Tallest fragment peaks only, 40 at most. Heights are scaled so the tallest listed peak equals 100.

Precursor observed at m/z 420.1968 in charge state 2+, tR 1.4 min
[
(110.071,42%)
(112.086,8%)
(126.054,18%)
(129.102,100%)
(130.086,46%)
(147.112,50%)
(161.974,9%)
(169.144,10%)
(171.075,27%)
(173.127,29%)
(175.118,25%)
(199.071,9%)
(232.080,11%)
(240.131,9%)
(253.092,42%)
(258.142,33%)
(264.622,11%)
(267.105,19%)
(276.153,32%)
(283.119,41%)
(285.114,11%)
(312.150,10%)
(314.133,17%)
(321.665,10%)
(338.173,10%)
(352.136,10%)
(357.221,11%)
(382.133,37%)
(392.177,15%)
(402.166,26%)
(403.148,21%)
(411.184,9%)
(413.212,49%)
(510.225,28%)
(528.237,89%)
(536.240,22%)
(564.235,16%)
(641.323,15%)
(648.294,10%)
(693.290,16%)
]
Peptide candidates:
1. [-18.0106]-ESIDHEK	favoured
Precursor neutral mass: 838.379 Da
What each peak is:
mz,ion
129.102,y(1)-H2O+
528.237,y(4)+
147.112,y(1)+
413.212,y(3)+
130.086,y(1)-NH3+
110.071,imm H
253.092,internal DH
382.133,internal DHE
258.142,y(2)-H2O+
276.153,y(2)+
510.225,y(4)-H2O+
171.075,a(2)+
536.240,a(5)+
267.105,internal HE
693.290,b(6)+
564.235,b(5)+
641.323,y(5)+
264.622,y(4)++
312.150,b(3)+
199.071,b(2)+
411.184,p-H2O++

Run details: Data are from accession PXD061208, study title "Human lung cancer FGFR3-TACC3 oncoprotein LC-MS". The biological source of the sample is Homo sapiens. Experimental condition: strain: A549; material: cell lysate immunoprecipitate; genotype: FGFR3 overexpression; extract: anti-FLAG immunoprecipitation. Proteins were subjected to digestion with trypsin. Data were collected with HCD fragmentation on Orbitrap Exploris 480.